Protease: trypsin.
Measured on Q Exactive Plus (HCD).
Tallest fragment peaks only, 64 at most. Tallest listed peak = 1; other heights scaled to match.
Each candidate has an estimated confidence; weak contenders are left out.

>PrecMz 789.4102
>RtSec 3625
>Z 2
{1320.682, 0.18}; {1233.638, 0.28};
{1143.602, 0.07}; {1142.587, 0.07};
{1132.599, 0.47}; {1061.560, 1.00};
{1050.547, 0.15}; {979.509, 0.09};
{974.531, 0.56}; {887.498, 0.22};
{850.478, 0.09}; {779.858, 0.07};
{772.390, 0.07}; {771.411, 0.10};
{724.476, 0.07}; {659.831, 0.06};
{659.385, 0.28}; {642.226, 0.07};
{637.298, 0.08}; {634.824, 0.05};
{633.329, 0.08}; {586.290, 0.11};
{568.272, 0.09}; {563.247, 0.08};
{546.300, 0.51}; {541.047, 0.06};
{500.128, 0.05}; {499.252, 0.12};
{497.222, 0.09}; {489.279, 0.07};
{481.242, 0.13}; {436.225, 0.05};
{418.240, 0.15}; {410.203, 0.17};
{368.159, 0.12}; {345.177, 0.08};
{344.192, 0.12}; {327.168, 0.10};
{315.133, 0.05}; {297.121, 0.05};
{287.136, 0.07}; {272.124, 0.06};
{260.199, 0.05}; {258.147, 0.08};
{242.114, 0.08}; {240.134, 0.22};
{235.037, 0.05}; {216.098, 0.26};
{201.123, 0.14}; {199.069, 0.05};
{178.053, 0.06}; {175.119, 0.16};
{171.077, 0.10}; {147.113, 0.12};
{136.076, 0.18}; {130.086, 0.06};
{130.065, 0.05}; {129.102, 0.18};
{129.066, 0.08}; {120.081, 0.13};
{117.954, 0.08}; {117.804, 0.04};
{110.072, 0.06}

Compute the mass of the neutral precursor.
1576.806 Da, which is the difference m/z − 1.00728 multiplied by 2.

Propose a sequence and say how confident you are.
GSLSTASSVELGATAAR - 99%

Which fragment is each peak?
175.119 = y1, 418.240 = y4, 489.279 = y5, 546.300 = y6, 659.385 = y7, 887.498 = y9, 974.531 = y10, 1061.560 = y11, 1132.599 = y12, 1233.638 = y13, 1320.682 = y14, 258.147 = b3, 345.177 = b4, 240.134 = b3-18, 327.168 = b4-18, 499.252 = b6-18, 586.290 = b7-18, 772.390 = b9-18, 129.066 = GA internal, 201.123 = SL internal

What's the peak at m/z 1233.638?
That peak, m/z 1233.638, is y13: the last 13 residues (TASSVELGATAAR), charge 1+.

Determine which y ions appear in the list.
y1, y4, y5, y6, y7, y9, y10, y11, y12, y13 and y14.

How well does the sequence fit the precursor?
theoretical_mz=789.4101; error=+0.1 ppm.

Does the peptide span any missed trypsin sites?
None were missed.